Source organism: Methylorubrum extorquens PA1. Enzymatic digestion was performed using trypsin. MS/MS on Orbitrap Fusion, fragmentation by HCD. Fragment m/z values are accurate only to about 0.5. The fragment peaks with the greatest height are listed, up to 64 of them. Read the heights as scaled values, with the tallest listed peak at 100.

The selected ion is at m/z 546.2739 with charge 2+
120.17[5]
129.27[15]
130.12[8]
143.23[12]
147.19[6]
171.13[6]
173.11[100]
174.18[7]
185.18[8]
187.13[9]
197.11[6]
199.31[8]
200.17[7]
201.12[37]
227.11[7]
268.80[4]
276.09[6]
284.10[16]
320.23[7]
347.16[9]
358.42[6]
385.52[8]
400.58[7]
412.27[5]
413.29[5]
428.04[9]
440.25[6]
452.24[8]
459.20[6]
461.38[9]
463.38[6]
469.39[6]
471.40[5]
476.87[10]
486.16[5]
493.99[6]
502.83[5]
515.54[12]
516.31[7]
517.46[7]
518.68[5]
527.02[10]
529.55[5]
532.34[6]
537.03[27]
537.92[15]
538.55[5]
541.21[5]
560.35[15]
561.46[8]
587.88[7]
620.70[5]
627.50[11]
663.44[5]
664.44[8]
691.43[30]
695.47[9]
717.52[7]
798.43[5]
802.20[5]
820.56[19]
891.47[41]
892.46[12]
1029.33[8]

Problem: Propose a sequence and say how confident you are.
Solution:
* SIAEMGGVAEK [99%]

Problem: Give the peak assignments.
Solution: 147.19 is y1; 173.11 is a2; 201.12 is b2; 276.09 is y2; 347.16 is y3; 502.83 is y10(2+); 532.34 is b5; 560.35 is y6; 561.46 is y6 iso1; 691.43 is y7; 798.43 is b9-H2O; 820.56 is y8; 891.47 is y9; 892.46 is y9 iso1